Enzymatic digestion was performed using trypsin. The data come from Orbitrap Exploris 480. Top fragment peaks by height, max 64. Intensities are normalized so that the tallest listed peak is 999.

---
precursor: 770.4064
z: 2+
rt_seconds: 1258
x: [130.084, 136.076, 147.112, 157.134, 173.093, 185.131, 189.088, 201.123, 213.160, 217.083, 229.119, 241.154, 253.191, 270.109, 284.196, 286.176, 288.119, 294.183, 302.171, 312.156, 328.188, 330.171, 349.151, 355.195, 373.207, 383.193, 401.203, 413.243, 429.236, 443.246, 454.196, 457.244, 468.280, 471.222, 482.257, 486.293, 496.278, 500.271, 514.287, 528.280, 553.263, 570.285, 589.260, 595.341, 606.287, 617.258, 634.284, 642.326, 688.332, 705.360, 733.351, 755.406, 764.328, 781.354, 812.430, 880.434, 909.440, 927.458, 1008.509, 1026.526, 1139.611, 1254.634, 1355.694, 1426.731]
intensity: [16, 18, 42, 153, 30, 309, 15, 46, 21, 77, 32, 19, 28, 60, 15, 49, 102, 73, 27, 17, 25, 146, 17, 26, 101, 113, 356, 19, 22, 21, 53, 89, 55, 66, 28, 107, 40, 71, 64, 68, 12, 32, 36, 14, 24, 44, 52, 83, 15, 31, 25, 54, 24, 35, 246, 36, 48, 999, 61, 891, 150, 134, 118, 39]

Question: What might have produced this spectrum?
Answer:
* IATDIVN(deam)GLNAYFK [very strong, 99%]

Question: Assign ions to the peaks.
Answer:
147.11: y1
294.18: y2
457.24: y3
528.28: y4
642.33: y5
755.41: y6
812.43: y7
927.46: y8
1026.53: y9
1139.61: y10
1254.63: y11
1355.69: y12
1426.73: y13
185.13: b2
286.18: b3
401.20: b4
514.29: b5
130.08: y1-NH3
383.19: b4-H2O
496.28: b5-H2O
595.34: b6-H2O
157.13: a2
373.21: a4
486.29: a5
173.09: int AT
189.09: int TD-CO
201.12: int DI-CO
213.16: int IV
217.08: int TD
229.12: int DI
270.11: int ATD-H2O
288.12: int ATD
328.19: int DIV
349.15: int NAY
429.24: int TDIV
136.08: immonium Y